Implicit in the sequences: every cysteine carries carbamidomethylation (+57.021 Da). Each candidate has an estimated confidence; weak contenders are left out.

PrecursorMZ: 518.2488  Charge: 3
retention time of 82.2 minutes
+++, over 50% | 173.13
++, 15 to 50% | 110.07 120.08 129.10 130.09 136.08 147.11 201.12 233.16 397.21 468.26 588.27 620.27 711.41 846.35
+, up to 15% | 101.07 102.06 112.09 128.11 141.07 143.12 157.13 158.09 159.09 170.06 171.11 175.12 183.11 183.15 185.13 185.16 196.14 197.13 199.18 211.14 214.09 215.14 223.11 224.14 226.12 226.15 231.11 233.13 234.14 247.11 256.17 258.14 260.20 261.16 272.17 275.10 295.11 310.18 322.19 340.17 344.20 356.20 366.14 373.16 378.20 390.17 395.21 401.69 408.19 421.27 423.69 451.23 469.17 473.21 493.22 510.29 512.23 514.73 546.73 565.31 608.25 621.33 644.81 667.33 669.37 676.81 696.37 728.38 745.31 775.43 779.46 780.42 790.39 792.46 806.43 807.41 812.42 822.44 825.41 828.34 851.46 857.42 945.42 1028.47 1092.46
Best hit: SLLFM(ox)VTHDDGSSK [0.99]
Calculated mass: 1551.7239 Da
Mass error: +0.4 ppm
Matched intensity: 51%
Bonds covered: 11 of 13
Protein: Protein FAM3B (Fam3b, Q9D309)
Organism: Mus musculus
Measured neutral mass: 1551.725 Da
Ions assigned: 110.07 -> H immonium, 120.08 -> F immonium, 129.10 -> y1-H2O, 130.09 -> y1-NH3, 147.11 -> y1, 173.13 -> a2, 183.11 -> b2-H2O, 201.12 -> b2, 233.16 -> internal LF-CO, 234.14 -> y2, 261.16 -> internal LF, 295.11 -> internal FM(ox), 373.16 -> y7++, 378.20 -> y4, 408.19 -> internal LFM(ox), 423.69 -> y8++, 469.17 -> internal THDD, 473.21 -> y9++, 493.22 -> y5, 514.73 -> y10-CH4SO++, 546.73 -> y10++, 588.27 -> b10++, 608.25 -> y6, 620.27 -> y11++, 644.81 -> y12-CH4SO++, 676.81 -> y12++, 745.31 -> y7, 828.34 -> y8-H2O, 846.35 -> y8, 945.42 -> y9, 1092.46 -> y10
Apparently also in the isolation window: KPNQPYEWISYK (3+), giving 226.15 -> b2, 310.18 -> y2, 397.21 -> y3, 468.26 -> b4, 510.29 -> y4, 565.31 -> b5, 696.37 -> y5, 857.42 -> b7

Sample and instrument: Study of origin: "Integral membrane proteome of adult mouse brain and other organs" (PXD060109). The sample is from Mus musculus. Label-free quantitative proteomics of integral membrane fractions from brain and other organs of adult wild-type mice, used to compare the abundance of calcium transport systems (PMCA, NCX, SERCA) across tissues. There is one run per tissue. For digestion, trypsin was used.